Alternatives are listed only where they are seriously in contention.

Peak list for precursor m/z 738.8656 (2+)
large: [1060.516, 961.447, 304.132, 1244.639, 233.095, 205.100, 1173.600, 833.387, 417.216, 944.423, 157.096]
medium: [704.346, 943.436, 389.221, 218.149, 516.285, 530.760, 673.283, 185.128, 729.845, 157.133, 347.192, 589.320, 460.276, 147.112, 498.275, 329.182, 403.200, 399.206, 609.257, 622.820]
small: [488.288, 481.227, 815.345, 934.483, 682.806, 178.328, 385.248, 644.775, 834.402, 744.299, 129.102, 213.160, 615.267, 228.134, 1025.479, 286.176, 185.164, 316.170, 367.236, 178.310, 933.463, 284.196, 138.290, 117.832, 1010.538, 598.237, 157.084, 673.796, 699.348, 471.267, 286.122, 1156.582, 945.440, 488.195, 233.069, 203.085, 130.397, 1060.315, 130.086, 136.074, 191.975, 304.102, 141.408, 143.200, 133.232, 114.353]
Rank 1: TMALVQEDELEAK
Match probability: 99%
Modified residues: none | Backbone bonds with an ion: 11 of 12 | Protein: DNA polymerase delta subunit 3 (FGENESH: predicted gene_3.140, A0A0K3CAE5) | Order taken from the database: T1-M2
Peak labels: y1-H2O = 129.102 | y1-NH3 = 130.086 | y1 = 147.112 | internal AL-CO = 157.133 | internal AL = 185.128 | internal LV-CO = 185.164 | internal MA = 203.085 | a2 = 205.100 | internal LV = 213.160 | y2 = 218.149 | internal VQ = 228.134 | b2 = 233.095 | internal ALV = 284.196 | b3-H2O = 286.122 | b3 = 304.132 | internal MAL = 316.170 | y3-H2O = 329.182 | y3 = 347.192 | a4 = 389.221 | b4-H2O = 399.206 | b4 = 417.216 | y4 = 460.276 | y8++ = 481.227 | a5 = 488.288 | b5-H2O = 498.275 | b5 = 516.285 | y9++ = 530.760 | y5 = 589.320 | y11++ = 622.820 | y6 = 704.346 | y7 = 833.387 | y8-H2O = 943.436 | y8-NH3 = 944.423 | y8 = 961.447 | y9 = 1060.516 | y10-NH3 = 1156.582 | y10 = 1173.600 | y11 = 1244.639

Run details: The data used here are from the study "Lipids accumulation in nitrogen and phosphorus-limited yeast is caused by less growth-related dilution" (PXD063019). Species in the dataset: Yarrowia lipolytica and Rhodotorula toruloides. Sample details: strain: IFO0880; material: cells; method: label-free data-dependent acquisition, Orbitrap Fusion Lumos. The digesting enzyme was trypsin. Method used for fragmentation: HCD.